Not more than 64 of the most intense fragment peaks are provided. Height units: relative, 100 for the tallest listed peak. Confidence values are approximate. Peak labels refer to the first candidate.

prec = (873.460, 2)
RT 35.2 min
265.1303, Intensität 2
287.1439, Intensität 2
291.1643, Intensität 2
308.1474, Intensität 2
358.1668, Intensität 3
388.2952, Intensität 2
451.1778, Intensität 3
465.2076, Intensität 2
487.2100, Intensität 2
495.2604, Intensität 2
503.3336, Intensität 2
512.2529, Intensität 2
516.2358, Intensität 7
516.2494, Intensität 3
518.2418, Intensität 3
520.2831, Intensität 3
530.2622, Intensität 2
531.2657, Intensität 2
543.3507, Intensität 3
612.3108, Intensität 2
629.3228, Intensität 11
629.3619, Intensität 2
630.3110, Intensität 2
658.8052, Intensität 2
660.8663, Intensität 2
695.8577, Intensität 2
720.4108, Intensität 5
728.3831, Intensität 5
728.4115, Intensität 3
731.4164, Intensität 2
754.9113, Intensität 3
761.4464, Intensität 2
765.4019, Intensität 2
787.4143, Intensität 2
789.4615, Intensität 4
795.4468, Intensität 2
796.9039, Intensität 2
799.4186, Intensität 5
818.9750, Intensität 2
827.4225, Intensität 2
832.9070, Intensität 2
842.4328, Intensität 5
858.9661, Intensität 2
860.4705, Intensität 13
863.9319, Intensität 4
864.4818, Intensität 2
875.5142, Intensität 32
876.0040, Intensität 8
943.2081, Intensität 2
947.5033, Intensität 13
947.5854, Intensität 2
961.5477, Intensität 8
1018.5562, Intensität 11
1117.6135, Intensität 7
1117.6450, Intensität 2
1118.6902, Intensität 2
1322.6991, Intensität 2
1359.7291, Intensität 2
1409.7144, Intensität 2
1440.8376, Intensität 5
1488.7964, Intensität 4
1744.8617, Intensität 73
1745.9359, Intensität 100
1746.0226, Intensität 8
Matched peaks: y8 at 860.47 | y9 at 947.50 | y10 at 1018.56 | y11 at 1117.61 | y13 at 1359.73 | y14 at 1488.80 | b5 at 516.24 | b6 at 629.32 | b7 at 728.38 | b8 at 799.42
Matches:
1) SAVEEIVASPASAVC(cam)KK (prob. 90%)
Modifications: carbamidomethylation on C15; Chemical formula: C74H128N20O26S; Explained intensity: 19%; Bond coverage: 7 of 16; Precursor neutral mass: 1744.905 Da; Order not shown by the fragments: S1-V3, P10-K17

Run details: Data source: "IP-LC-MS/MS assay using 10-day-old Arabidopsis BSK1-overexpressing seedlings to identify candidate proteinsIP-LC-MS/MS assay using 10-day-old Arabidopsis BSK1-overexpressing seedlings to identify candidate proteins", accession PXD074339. Taxon: Arabidopsis thaliana. Protease: trypsin. Fragmentation by CID; spectra measured on timsTOF Pro.